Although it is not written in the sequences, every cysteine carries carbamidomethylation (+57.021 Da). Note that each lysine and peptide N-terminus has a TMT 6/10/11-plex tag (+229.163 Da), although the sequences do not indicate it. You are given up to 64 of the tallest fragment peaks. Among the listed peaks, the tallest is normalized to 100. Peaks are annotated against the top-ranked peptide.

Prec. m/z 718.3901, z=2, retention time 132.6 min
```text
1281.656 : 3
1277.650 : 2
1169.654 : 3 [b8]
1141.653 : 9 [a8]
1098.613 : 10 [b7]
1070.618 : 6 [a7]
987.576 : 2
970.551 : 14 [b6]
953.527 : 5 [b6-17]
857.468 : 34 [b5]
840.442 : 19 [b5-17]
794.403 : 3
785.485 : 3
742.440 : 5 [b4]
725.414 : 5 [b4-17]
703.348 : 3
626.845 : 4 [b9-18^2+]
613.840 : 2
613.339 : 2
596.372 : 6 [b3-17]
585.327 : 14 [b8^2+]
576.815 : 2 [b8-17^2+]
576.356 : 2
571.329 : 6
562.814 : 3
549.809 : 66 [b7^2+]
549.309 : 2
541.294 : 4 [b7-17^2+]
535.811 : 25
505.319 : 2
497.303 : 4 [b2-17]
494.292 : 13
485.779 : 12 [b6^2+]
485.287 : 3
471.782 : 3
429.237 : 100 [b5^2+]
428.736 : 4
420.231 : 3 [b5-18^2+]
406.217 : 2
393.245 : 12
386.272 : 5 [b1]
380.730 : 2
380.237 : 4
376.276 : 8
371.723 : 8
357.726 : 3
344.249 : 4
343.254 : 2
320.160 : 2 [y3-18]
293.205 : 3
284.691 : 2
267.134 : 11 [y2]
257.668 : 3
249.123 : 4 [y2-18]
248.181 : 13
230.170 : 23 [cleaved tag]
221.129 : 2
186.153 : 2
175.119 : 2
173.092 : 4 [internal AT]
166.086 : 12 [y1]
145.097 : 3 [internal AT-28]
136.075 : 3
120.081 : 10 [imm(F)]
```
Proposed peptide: RQVEDLQATF
Confidence: high
Next best: nothing close
PTMs: only the fixed ones; Molecular formula: C60[13C]4H103N16[15N]O20; Error: -0.9 ppm; Bond coverage: 7 of 9; Measured neutral mass: 1434.766 Da; Specificity: one end was not made by the enzyme

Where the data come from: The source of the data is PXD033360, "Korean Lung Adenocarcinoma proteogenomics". Organism of origin: Homo sapiens. Conditions of this sample: material: lung tissue; clinical group: never-smoker lung adenocarcinoma without EGFR or ALK alteration; extract: tryptic peptides, high-pH reversed-phase fraction, global proteome; fraction: 1. Protease: trypsin. Instrument: Q Exactive (fragmentation by HCD).